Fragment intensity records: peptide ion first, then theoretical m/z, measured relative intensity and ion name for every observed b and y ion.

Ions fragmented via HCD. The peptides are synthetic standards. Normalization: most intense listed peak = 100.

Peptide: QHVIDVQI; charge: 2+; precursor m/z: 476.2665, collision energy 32
132.102 100 y1
260.160 19 y2
266.125 29 b2
346.690 22 b6^2
593.304 75 b5
692.373 32 b6

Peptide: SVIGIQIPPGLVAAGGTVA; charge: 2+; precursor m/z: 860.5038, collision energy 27
187.108 7 b2
357.213 17 b4
470.297 15 b5
598.356 19 b6
711.440 40 b7
962.567 7 b10
1009.568 100 y12

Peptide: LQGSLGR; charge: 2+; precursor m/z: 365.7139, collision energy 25
175.119 6 y1
232.140 7 y2
242.150 16 b2
299.171 2 b3
309.172 5 y6^2
345.224 3 y3
432.257 5 y4
489.278 100 y5
617.337 19 y6

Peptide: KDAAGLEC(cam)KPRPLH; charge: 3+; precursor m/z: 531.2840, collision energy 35
156.077 85 y1
244.129 15 b2
269.161 2 y2
310.187 7 y5^2
315.166 9 b3
366.214 12 y3
374.235 4 y6^2
386.203 5 b4
443.225 5 b5
454.250 19 y7^2
487.242 1 b9^2
518.771 9 y8^2
522.315 4 y4
556.309 10 b6
575.313 7 y9^2
603.824 31 y10^2
613.819 4 b11^2
619.367 100 y5
639.343 27 y11^2
662.346 2 b12^2
674.861 42 y12^2
685.352 8 b7
718.888 17 b13^2
732.375 63 y13^2
747.462 12 y6
845.382 4 b8
907.493 15 y7
973.477 1 b9
1036.536 12 y8
1149.620 1 y9
1206.641 2 y10

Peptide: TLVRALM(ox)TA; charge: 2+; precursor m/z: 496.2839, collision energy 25
191.103 76 y2
215.139 61 b2
314.207 5 b3
327.719 7 b6^2
338.138 15 y3
401.236 52 b7^2
445.760 1 y8^2
451.760 29 b8^2
470.309 11 b4
522.259 2 y5
541.346 11 b5
654.430 53 b6
678.360 20 y6
777.429 87 y7
801.465 100 b7
890.513 3 y8
902.513 6 b8

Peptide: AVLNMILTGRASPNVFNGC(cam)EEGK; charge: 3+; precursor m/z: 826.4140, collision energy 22
147.113 4 y1
171.113 26 b2
204.134 5 y2
284.197 9 b3
398.240 12 b4
529.280 25 b5
535.313 5 b10^2
570.832 5 b11^2
614.348 17 b12^2
625.777 32 y11^2
642.364 18 b6
769.430 12 b15^2
793.315 9 y7
811.373 42 y15^2
856.496 7 b8
861.897 56 y16^2
918.439 100 y17^2
940.383 17 y8
974.981 67 y18^2
1040.501 30 y19^2
1097.523 40 y20^2
1154.065 22 y21^2
1227.688 10 b12
1250.547 11 y11

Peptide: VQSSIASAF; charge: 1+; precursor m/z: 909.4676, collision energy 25
166.086 4 y1
228.134 80 b2
237.123 11 y2
315.166 42 b3
324.155 14 y3
395.193 18 y4
402.198 50 b4
508.277 31 y5
515.282 100 b5
586.320 94 b6
595.309 26 y6
673.352 53 b7
682.341 38 y7
744.389 99 b8
810.399 9 y8

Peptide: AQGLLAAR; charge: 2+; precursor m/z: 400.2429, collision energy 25
175.119 2 y1
200.103 28 b2
215.642 1 y4^2
246.156 3 y2
257.124 9 b3
272.184 1 y5^2
317.193 12 y3
364.724 3 y7^2
370.208 2 b4
430.277 21 y4
483.293 1 b5
543.361 6 y5
554.330 1 b6
600.383 100 y6
728.441 1 y7

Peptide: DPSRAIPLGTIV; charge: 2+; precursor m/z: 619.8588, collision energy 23
118.086 2 y1
231.170 25 y2
332.218 2 y3
369.201 4 b7^2
389.239 4 y4
425.743 2 b8^2
454.253 5 b9^2
502.324 2 y5
504.777 65 b10^2
527.257 2 b5
561.319 19 b11^2
599.376 64 y6
640.341 100 b6
712.460 3 y7
737.394 2 b7
850.478 17 b8
907.500 13 b9
1008.547 95 b10
1121.631 6 b11